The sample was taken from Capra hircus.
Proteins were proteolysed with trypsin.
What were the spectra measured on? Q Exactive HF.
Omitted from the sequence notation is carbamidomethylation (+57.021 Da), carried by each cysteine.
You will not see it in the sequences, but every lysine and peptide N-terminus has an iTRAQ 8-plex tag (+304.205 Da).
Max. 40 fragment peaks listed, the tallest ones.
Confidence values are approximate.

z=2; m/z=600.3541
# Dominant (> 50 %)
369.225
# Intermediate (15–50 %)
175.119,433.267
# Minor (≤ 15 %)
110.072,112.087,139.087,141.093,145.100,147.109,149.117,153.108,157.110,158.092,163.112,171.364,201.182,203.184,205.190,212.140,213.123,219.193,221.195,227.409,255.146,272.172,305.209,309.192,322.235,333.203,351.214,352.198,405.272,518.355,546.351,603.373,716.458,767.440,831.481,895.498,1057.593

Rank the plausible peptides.
QIGIDPPR
Assignment confidence: firm

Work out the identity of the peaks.
175.119 = y(1); 272.172 = y(2); 369.225 = y(3); 767.440 = y(7); 433.267 = b(1); 546.351 = b(2); 603.373 = b(3); 716.458 = b(4); 831.481 = b(5); 157.110 = y(1)-H2O; 158.092 = y(1)-NH3; 255.146 = y(2)-NH3; 351.214 = y(3)-H2O; 352.198 = y(3)-NH3; 405.272 = a(1); 518.355 = a(2); 112.087 = immonium R-NH3; 305.209 = cleaved tag

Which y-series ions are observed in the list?
y1, y2, y3 and y7.

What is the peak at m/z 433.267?
m/z: 433.267 | Ion: b(1) | Description: the first residue (Q), charge 1+

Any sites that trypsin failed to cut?
Missed cleavages: none.